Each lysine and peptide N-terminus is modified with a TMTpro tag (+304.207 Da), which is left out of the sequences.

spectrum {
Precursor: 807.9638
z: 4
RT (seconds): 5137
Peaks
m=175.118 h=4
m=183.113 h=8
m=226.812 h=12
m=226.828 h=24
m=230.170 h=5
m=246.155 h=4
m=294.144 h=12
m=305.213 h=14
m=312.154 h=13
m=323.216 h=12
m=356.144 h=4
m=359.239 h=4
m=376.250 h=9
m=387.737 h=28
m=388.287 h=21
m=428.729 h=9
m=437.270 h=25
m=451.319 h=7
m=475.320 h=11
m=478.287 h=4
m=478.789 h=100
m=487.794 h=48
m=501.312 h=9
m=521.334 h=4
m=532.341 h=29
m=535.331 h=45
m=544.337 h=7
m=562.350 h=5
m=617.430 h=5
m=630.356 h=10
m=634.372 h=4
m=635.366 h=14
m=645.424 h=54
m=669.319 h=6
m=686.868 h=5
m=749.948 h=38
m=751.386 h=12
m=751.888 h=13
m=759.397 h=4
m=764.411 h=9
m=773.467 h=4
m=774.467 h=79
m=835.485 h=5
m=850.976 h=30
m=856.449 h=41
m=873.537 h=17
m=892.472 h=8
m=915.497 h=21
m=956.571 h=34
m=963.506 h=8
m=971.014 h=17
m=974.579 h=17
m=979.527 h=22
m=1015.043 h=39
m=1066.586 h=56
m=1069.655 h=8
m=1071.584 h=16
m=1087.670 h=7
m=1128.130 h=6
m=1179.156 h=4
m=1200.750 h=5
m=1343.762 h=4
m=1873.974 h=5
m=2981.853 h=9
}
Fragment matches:
m/z 175.118: y1 +R
m/z 246.155: y2 +A
m/z 359.239: y3 +L
m/z 501.312: y5 +AA
m/z 630.356: y6 +E
m/z 759.397: y7 +E
m/z 856.449: y8 +P
m/z 428.729: y8²⁺
m/z 1066.586: y10 +PL
m/z 749.948: y11²⁺ +K
m/z 850.976: y13²⁺ +SD
m/z 915.497: y14²⁺ +E
m/z 979.527: y15²⁺ +Q
m/z 1015.043: y16²⁺ +A
m/z 1071.584: y17²⁺ +L
m/z 1128.130: y18²⁺ +L
m/z 376.250: b1 +A
m/z 475.320: b2 +V
m/z 532.341: b3 +G
m/z 645.424: b4 +I
m/z 774.467: b5 +E
m/z 873.537: b6 +V
m/z 974.579: b7 +T
m/z 1087.670: b8 +L
m/z 1200.750: b9 +L
m/z 971.014: y15-NH3²⁺
m/z 956.571: b7-H2O
m/z 1069.655: b8-H2O
m/z 617.430: a4
m/z 356.144: int(PEE)
m/z 635.366: int(SDK)
m/z 764.411: int(ESDK)
m/z 305.213: intact tag
Assignment: AVGIEVTLLAQESDKPLPEEAALAR
Estimated probability: 99%
Calculated mass: 3227.8262 Da | Mass error: -0.0 ppm | Intensity explained: 58% | Bond coverage: 21 of 24 | Neutral mass: 3227.826 Da | Residues the ladder does not order: S13-D14, P16-L17

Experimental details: The proteins had been digested by trypsin. Instrument used: Orbitrap Fusion Lumos.